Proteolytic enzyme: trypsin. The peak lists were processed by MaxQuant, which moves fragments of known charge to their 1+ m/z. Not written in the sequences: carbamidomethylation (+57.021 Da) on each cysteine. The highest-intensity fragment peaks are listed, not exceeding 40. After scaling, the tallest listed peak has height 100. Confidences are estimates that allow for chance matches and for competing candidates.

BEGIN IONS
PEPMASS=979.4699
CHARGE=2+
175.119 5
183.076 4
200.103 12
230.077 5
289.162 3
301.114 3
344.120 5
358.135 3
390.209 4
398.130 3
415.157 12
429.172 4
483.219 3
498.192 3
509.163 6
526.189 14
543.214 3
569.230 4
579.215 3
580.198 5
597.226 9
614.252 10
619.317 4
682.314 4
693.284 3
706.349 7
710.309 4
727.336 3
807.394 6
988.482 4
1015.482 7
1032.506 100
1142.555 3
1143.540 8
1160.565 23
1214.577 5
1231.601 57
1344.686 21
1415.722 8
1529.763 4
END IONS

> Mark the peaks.
175.119 y1 +R | 289.162 y2 +N | 390.209 y3 +T | 619.317 y5 +TQ | 706.349 y6 +S | 807.394 y7 +T | 1032.506 y9 +PQ | 1160.565 y10 +Q | 1231.601 y11 +A | 1344.686 y12 +I | 1415.722 y13 +A | 1529.763 y14 +N | 200.103 b2 +AQ | 429.172 b4 +ND | 543.214 b5 +N | 614.252 b6 +A | 727.336 b7 +I | 1015.482 y9-NH3 | 1142.555 y10-H2O | 1143.540 y10-NH3 | 1214.577 y11-NH3 | 183.076 b2-NH3 | 526.189 b5-NH3 | 597.226 b6-NH3 | 710.309 b7-NH3 | 230.077 int. ND | 301.114 int. DNA | 344.120 int. NDN | 358.135 int. QND | 415.157 int. NDNA

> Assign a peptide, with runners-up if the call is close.
AQNDNAIAQPQTSTQTNR
ID confidence: very high